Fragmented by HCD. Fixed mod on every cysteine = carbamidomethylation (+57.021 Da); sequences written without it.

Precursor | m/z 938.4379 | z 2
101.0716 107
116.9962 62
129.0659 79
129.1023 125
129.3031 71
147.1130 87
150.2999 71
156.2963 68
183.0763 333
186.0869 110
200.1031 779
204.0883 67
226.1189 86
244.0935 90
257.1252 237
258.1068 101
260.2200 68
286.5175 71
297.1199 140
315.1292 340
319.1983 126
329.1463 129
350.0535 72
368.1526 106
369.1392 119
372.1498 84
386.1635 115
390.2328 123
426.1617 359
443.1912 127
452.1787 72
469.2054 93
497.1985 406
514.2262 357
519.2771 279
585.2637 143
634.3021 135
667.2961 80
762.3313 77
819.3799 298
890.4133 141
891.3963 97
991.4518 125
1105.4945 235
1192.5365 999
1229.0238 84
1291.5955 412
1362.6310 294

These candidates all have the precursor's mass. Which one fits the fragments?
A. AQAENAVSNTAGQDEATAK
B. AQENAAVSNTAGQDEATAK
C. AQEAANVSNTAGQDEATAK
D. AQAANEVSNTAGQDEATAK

AQENAAVSNTAGQDEATAK, labeled B. The number of matched b and y ions is 15 for A, 17 for B, 14 for C and 13 for D.

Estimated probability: 99%
Fragment matches:
101.07,imm. Q
129.07,int AG
129.10,y1-H2O
147.11,y1
183.08,b2-NH3
186.09,int NA
200.10,b2
244.09,int EN
257.13,int NAA
258.11,int QE
297.12,int ENA-H2O
315.13,int ENA
319.20,y3
329.15,b3
372.15,int QEN
386.16,int ENAA
390.23,y4
426.16,b4-NH3
443.19,b4
497.20,b5-NH3
514.23,b5
519.28,y5
585.26,b6
634.30,y6
667.30,b7-NH3
819.38,y8
890.41,y9
991.45,y10
1105.49,y11
1192.54,y12
1291.60,y13
1362.63,y14